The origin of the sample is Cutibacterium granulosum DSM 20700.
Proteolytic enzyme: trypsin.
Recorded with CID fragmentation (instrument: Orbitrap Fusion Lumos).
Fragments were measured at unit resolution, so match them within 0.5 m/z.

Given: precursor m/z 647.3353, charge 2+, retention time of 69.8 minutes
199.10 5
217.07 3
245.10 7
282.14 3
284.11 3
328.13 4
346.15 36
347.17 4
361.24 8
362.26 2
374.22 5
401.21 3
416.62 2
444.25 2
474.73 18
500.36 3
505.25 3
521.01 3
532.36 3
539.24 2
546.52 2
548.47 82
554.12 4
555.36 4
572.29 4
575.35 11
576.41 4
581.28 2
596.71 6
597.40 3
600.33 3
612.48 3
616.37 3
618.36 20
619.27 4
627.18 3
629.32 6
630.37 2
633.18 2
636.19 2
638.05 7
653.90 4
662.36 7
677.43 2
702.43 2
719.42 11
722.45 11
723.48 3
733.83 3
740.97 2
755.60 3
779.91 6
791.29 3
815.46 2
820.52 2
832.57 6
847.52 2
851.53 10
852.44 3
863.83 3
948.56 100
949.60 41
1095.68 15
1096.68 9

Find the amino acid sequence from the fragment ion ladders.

The precursor m/z of 647.3353 at charge 2+ translates to a neutral mass of 1292.656 Da.

Reading the y ions from the C-terminus, with water plus a proton (19.018) as the start:
y2 361.24: +342.22 = perhaps R + W (order unknown)
y4 575.35: +214.11 = perhaps D + V, or L/I + T (order unknown)
y5 722.45: +147.10 = F
y6 851.53: +129.08 = E
y7 948.56: +97.03 = P
y8 1095.68: +147.12 = F
What is left from the last y ion to MH+: 197.98 = perhaps P + T, or V + V (order unknown)

b series read N-terminus first; origin at a proton (1.007):
b2 199.10: +198.09 = perhaps P + T, or V + V (order unknown)
b3 346.15: +147.05 = F
b5 572.29: +226.14 = perhaps E + P, or L/I + L/I (order unknown)
b6 719.42: +147.13 = F
b7 820.52: +101.10 = T
From: last b ion; to: whole peptide (MH+ - H2O); difference: 455.13 = a gap (residues unknown)

Between the cleavages of b 820.52 and y 361.24, by the precursor mass: 112.91 = L/I

Result: <gap 198.09>FPEFTL<gap 342.22>, incomplete where a mass is shown. L stands for leucine or isoleucine, which have the same mass.

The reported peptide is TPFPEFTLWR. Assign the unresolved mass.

- TP: calculated 198.100, observed 198.09
- WR: calculated 342.180, observed 342.22
Whole peptide: calculated 1292.655 Da, measured 1292.656.

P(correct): 0.99
Interpreted peaks:
| m/z | ion |
|---|---|
| 361.24 | y2 |
| 575.35 | y4 |
| 722.45 | y5 |
| 851.53 | y6 |
| 948.56 | y7 |
| 474.73 | y7^2+ |
| 1095.68 | y8 |
| 548.47 | y8^2+ |
| 199.10 | b2 |
| 346.15 | b3 |
| 572.29 | b5 |
| 719.42 | b6 |
| 820.52 | b7 |
| 328.13 | b3-18 |
| 362.26 | y2 M+1 |
| 576.41 | y4 M+1 |
| 723.48 | y5 M+1 |
| 852.44 | y6 M+1 |
| 949.60 | y7 M+1 |
| 1096.68 | y8 M+1 |